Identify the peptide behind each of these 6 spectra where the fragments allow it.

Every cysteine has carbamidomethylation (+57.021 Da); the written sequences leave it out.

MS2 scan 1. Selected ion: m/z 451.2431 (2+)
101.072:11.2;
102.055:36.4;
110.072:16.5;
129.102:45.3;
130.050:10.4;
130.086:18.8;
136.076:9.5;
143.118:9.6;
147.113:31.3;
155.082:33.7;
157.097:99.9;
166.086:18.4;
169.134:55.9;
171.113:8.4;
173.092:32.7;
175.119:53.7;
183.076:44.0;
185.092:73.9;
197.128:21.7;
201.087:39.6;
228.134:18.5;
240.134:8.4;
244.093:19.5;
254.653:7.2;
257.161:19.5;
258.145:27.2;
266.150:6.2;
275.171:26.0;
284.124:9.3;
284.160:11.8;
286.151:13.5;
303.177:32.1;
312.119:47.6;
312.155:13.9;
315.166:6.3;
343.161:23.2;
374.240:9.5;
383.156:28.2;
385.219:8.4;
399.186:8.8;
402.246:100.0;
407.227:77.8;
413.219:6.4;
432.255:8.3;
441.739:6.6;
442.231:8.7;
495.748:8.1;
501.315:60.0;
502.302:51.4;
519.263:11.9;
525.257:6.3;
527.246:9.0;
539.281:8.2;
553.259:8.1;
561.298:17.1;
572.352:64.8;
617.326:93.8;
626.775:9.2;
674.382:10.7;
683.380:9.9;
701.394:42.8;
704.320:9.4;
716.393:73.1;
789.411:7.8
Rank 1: EAEAVVQR
ID confidence: very strong
Close rivals: none
Modified residues: none
Formula: C37H64N12O14
Organism: Burkholderia thailandensis
Observed mass: 900.472 Da
Ion assignments:
101.072:11.2 imm. Q;
102.055:36.4 a1;
110.072:16.5 ?;
129.102:45.3 ?;
130.050:10.4 ?;
130.086:18.8 ?;
136.076:9.5 ?;
143.118:9.6 ?;
147.113:31.3 ?;
155.082:33.7 ?;
157.097:99.9 ?;
166.086:18.4 ?;
169.134:55.9 ?;
171.113:8.4 ?;
173.092:32.7 a2;
175.119:53.7 y1;
183.076:44.0 b2-H2O;
185.092:73.9 ?;
197.128:21.7 ?;
201.087:39.6 b2;
228.134:18.5 ?;
240.134:8.4 ?;
244.093:19.5 ?;
254.653:7.2 ?;
257.161:19.5 ?;
258.145:27.2 ?;
266.150:6.2 ?;
275.171:26.0 ?;
284.124:9.3 ?;
284.160:11.8 ?;
286.151:13.5 y2-NH3;
303.177:32.1 y2;
312.119:47.6 b3-H2O;
312.155:13.9 ?;
315.166:6.3 ?;
343.161:23.2 ?;
374.240:9.5 ?;
383.156:28.2 b4-H2O;
385.219:8.4 y3-NH3;
399.186:8.8 ?;
402.246:100.0 y3;
407.227:77.8 ?;
413.219:6.4 ?;
432.255:8.3 ?;
441.739:6.6 ?;
442.231:8.7 precursor-H2O²⁺;
495.748:8.1 ?;
501.315:60.0 y4;
502.302:51.4 ?;
519.263:11.9 ?;
525.257:6.3 ?;
527.246:9.0 ?;
539.281:8.2 ?;
553.259:8.1 ?;
561.298:17.1 ?;
572.352:64.8 y5;
617.326:93.8 ?;
626.775:9.2 ?;
674.382:10.7 ?;
683.380:9.9 y6-H2O;
701.394:42.8 y6;
704.320:9.4 ?;
716.393:73.1 ?;
789.411:7.8 ?

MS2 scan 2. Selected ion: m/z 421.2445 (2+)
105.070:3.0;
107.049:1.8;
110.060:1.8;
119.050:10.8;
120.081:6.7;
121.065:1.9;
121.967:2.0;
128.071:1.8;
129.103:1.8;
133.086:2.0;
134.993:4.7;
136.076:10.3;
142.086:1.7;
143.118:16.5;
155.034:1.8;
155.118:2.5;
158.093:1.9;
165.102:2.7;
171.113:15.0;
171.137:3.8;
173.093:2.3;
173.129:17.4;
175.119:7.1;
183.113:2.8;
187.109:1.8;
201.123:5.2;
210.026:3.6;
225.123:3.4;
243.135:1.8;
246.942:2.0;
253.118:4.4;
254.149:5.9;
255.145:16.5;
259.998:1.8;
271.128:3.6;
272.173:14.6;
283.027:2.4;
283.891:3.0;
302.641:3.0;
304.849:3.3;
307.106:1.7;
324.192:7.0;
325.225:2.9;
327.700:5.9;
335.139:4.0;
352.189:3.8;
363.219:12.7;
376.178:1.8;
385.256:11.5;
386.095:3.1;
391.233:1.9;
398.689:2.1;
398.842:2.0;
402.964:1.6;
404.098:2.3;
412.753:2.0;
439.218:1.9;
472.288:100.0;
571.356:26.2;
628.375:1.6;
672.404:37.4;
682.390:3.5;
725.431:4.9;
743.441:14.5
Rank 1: not identified
Observed mass: 840.474 Da

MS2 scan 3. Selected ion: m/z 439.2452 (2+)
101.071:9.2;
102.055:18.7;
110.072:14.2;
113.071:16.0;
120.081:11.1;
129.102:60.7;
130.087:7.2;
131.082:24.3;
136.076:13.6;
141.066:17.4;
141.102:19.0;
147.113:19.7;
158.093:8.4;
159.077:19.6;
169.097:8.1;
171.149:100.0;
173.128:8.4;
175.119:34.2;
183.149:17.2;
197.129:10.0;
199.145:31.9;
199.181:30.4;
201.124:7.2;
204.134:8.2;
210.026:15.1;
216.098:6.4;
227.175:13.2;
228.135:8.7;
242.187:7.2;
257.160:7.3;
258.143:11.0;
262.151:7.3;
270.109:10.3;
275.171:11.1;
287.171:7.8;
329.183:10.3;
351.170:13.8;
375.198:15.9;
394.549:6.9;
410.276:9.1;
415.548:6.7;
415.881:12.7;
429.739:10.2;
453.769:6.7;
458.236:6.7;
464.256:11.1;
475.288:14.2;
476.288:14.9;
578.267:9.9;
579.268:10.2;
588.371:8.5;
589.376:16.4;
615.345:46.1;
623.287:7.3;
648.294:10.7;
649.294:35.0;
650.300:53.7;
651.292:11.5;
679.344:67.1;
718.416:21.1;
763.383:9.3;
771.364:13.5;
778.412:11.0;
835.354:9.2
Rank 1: VVTNLM(+15.99)GK
ID confidence: strong
Close rivals: none
Modified residues: oxidation on M6
Formula: C37H68N10O12S
Organism: Burkholderia thailandensis
Observed mass: 876.476 Da
Ion assignments:
101.071:9.2 ?;
102.055:18.7 ?;
110.072:14.2 ?;
113.071:16.0 ?;
120.081:11.1 ?;
129.102:60.7 y1-H2O;
130.087:7.2 y1-NH3;
131.082:24.3 ?;
136.076:13.6 ?;
141.066:17.4 ?;
141.102:19.0 ?;
147.113:19.7 y1;
158.093:8.4 ?;
159.077:19.6 ?;
169.097:8.1 ?;
171.149:100.0 a2;
173.128:8.4 ?;
175.119:34.2 ?;
183.149:17.2 ?;
197.129:10.0 ?;
199.145:31.9 b2;
199.181:30.4 ?;
201.124:7.2 ?;
204.134:8.2 y2;
210.026:15.1 ?;
216.098:6.4 ?;
227.175:13.2 ?;
228.135:8.7 ?;
242.187:7.2 ?;
257.160:7.3 ?;
258.143:11.0 ?;
262.151:7.3 ?;
270.109:10.3 ?;
275.171:11.1 ?;
287.171:7.8 y3-CH4SO;
329.183:10.3 int(TNL);
351.170:13.8 y3;
375.198:15.9 ?;
394.549:6.9 ?;
410.276:9.1 ?;
415.548:6.7 ?;
415.881:12.7 ?;
429.739:10.2 ?;
453.769:6.7 ?;
458.236:6.7 ?;
464.256:11.1 y4;
475.288:14.2 ?;
476.288:14.9 ?;
578.267:9.9 ?;
579.268:10.2 ?;
588.371:8.5 ?;
589.376:16.4 ?;
615.345:46.1 y6-CH4SO;
623.287:7.3 ?;
648.294:10.7 ?;
649.294:35.0 ?;
650.300:53.7 ?;
651.292:11.5 ?;
679.344:67.1 y6;
718.416:21.1 ?;
763.383:9.3 ?;
771.364:13.5 ?;
778.412:11.0 y7;
835.354:9.2 ?

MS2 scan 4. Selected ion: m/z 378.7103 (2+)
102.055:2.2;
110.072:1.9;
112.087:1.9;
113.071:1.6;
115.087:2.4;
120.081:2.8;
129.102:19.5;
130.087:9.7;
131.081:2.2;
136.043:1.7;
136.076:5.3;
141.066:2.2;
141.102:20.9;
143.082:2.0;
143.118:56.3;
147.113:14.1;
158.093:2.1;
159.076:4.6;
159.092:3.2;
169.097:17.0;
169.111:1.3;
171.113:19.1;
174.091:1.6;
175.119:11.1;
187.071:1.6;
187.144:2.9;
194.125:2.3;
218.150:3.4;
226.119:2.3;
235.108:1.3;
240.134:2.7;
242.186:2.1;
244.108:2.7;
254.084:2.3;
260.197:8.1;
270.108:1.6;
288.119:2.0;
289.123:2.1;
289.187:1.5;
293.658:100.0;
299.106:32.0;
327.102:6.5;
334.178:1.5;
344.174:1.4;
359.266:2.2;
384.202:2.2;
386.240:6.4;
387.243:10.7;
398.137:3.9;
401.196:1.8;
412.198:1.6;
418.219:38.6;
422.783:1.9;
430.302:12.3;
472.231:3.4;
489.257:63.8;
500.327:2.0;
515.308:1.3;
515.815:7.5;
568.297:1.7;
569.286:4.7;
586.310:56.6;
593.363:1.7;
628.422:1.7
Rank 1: AVPAGWR
ID confidence: moderate
Close rivals: none
Observed mass: 755.406 Da
Ion assignments:
102.055:2.2 ?;
110.072:1.9 ?;
112.087:1.9 imm. R-NH3;
113.071:1.6 ?;
115.087:2.4 ?;
120.081:2.8 ?;
129.102:19.5 ?;
130.087:9.7 ?;
131.081:2.2 ?;
136.043:1.7 ?;
136.076:5.3 ?;
141.066:2.2 ?;
141.102:20.9 int(PA-CO);
143.082:2.0 ?;
143.118:56.3 a2;
147.113:14.1 ?;
158.093:2.1 y1-NH3;
159.076:4.6 ?;
159.092:3.2 imm. W;
169.097:17.0 int(PA);
169.111:1.3 ?;
171.113:19.1 b2;
174.091:1.6 ?;
175.119:11.1 y1;
187.071:1.6 ?;
187.144:2.9 ?;
194.125:2.3 ?;
218.150:3.4 ?;
226.119:2.3 int(PAG);
235.108:1.3 ?;
240.134:2.7 ?;
242.186:2.1 ?;
244.108:2.7 int(GW);
254.084:2.3 ?;
260.197:8.1 ?;
270.108:1.6 ?;
288.119:2.0 ?;
289.123:2.1 ?;
289.187:1.5 ?;
293.658:100.0 y5²⁺;
299.106:32.0 ?;
327.102:6.5 ?;
334.178:1.5 ?;
344.174:1.4 y2-NH3;
359.266:2.2 ?;
384.202:2.2 ?;
386.240:6.4 ?;
387.243:10.7 ?;
398.137:3.9 ?;
401.196:1.8 y3-NH3;
412.198:1.6 int(PAGW);
418.219:38.6 y3;
422.783:1.9 ?;
430.302:12.3 ?;
472.231:3.4 y4-NH3;
489.257:63.8 y4;
500.327:2.0 ?;
515.308:1.3 ?;
515.815:7.5 ?;
568.297:1.7 ?;
569.286:4.7 y5-NH3;
586.310:56.6 y5;
593.363:1.7 ?;
628.422:1.7 ?

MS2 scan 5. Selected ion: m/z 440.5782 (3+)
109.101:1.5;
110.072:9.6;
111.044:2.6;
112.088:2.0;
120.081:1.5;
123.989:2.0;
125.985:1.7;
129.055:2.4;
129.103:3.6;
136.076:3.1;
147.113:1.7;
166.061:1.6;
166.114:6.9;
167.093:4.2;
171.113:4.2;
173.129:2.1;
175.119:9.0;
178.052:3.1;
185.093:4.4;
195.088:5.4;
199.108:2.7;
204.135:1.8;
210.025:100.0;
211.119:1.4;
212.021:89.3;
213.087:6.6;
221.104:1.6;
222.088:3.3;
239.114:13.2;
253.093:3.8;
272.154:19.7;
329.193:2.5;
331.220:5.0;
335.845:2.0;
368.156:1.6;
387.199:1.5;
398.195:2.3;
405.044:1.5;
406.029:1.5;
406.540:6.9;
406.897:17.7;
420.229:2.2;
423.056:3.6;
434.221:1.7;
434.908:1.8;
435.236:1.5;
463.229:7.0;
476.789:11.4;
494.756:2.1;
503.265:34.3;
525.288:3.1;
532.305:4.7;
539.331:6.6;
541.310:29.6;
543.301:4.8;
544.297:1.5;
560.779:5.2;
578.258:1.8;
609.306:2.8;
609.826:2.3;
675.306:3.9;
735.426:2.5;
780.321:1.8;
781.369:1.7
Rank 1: THESIGRPLPGR
ID confidence: strong
Close rivals: none
Modified residues: none
Formula: C56H94N20O17
Organism: Burkholderia thailandensis
Observed mass: 1318.713 Da
Ion assignments:
109.101:1.5 ?;
110.072:9.6 imm. H;
111.044:2.6 ?;
112.088:2.0 imm. R-NH3;
120.081:1.5 ?;
123.989:2.0 ?;
125.985:1.7 ?;
129.055:2.4 ?;
129.103:3.6 ?;
136.076:3.1 ?;
147.113:1.7 ?;
166.061:1.6 ?;
166.114:6.9 ?;
167.093:4.2 ?;
171.113:4.2 ?;
173.129:2.1 ?;
175.119:9.0 y1;
178.052:3.1 ?;
185.093:4.4 ?;
195.088:5.4 ?;
199.108:2.7 ?;
204.135:1.8 ?;
210.025:100.0 ?;
211.119:1.4 a2;
212.021:89.3 ?;
213.087:6.6 ?;
221.104:1.6 b2-H2O;
222.088:3.3 ?;
239.114:13.2 b2;
253.093:3.8 ?;
272.154:19.7 ?;
329.193:2.5 y3;
331.220:5.0 ?;
335.845:2.0 ?;
368.156:1.6 b3;
387.199:1.5 ?;
398.195:2.3 ?;
405.044:1.5 ?;
406.029:1.5 ?;
406.540:6.9 ?;
406.897:17.7 y11³⁺;
420.229:2.2 ?;
423.056:3.6 ?;
434.221:1.7 ?;
434.908:1.8 ?;
435.236:1.5 ?;
463.229:7.0 ?;
476.789:11.4 y9²⁺;
494.756:2.1 ?;
503.265:34.3 ?;
525.288:3.1 ?;
532.305:4.7 y10-H2O²⁺;
539.331:6.6 y5;
541.310:29.6 y10²⁺;
543.301:4.8 ?;
544.297:1.5 ?;
560.779:5.2 ?;
578.258:1.8 ?;
609.306:2.8 ?;
609.826:2.3 ?;
675.306:3.9 ?;
735.426:2.5 y7-NH3;
780.321:1.8 ?;
781.369:1.7 ?

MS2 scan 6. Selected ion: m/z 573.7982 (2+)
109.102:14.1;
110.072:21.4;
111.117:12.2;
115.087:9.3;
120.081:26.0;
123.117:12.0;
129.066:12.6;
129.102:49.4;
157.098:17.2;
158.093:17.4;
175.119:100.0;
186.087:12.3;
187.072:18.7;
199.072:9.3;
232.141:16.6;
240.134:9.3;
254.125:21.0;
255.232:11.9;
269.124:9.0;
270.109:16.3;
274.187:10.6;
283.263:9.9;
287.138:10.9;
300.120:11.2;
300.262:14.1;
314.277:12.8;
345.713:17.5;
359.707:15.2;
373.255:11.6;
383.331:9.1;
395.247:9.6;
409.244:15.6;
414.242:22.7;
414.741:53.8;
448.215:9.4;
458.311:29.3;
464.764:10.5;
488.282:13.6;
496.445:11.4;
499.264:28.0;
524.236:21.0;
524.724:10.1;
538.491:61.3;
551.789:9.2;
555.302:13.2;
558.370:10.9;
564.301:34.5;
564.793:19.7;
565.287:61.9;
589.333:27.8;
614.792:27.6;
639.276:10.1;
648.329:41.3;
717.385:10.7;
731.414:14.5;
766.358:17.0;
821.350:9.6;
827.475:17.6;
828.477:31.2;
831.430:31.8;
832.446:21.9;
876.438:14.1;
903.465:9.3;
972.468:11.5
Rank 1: NRLDTVGSER
ID confidence: weak
Close rivals: none
Observed mass: 1145.582 Da
Ion assignments:
109.102:14.1 ?;
110.072:21.4 ?;
111.117:12.2 ?;
115.087:9.3 ?;
120.081:26.0 ?;
123.117:12.0 ?;
129.066:12.6 ?;
129.102:49.4 ?;
157.098:17.2 ?;
158.093:17.4 y1-NH3;
175.119:100.0 y1;
186.087:12.3 ?;
187.072:18.7 ?;
199.072:9.3 ?;
232.141:16.6 ?;
240.134:9.3 ?;
254.125:21.0 b2-NH3;
255.232:11.9 ?;
269.124:9.0 ?;
270.109:16.3 ?;
274.187:10.6 ?;
283.263:9.9 ?;
287.138:10.9 y2-NH3;
300.120:11.2 ?;
300.262:14.1 ?;
314.277:12.8 ?;
345.713:17.5 ?;
359.707:15.2 ?;
373.255:11.6 ?;
383.331:9.1 ?;
395.247:9.6 ?;
409.244:15.6 ?;
414.242:22.7 ?;
414.741:53.8 ?;
448.215:9.4 y4;
458.311:29.3 ?;
464.764:10.5 ?;
488.282:13.6 ?;
496.445:11.4 ?;
499.264:28.0 b4;
524.236:21.0 ?;
524.724:10.1 ?;
538.491:61.3 ?;
551.789:9.2 ?;
555.302:13.2 ?;
558.370:10.9 ?;
564.301:34.5 ?;
564.793:19.7 precursor-H2O²⁺;
565.287:61.9 precursor-NH3²⁺;
589.333:27.8 ?;
614.792:27.6 ?;
639.276:10.1 ?;
648.329:41.3 y6;
717.385:10.7 ?;
731.414:14.5 ?;
766.358:17.0 ?;
821.350:9.6 ?;
827.475:17.6 ?;
828.477:31.2 ?;
831.430:31.8 ?;
832.446:21.9 ?;
876.438:14.1 y8;
903.465:9.3 ?;
972.468:11.5 b9

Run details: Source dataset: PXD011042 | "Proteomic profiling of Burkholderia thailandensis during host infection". Species listed for the study: Homo sapiens and Burkholderia thailandensis. The study applies BONCAT labelling (azidonorleucine incorporated through an engineered methionyl-tRNA synthetase, then biotin click chemistry and streptavidin enrichment) to Burkholderia thailandensis. It profiles the bacterial proteome during infection of A549 human lung epithelial cells and compares it with bacterial monoculture in LB. Input lysates and enriched eluates were analysed, with three biological replicates per condition for the quantitative comparison. For digestion, trypsin was used. The data come from Q Exactive.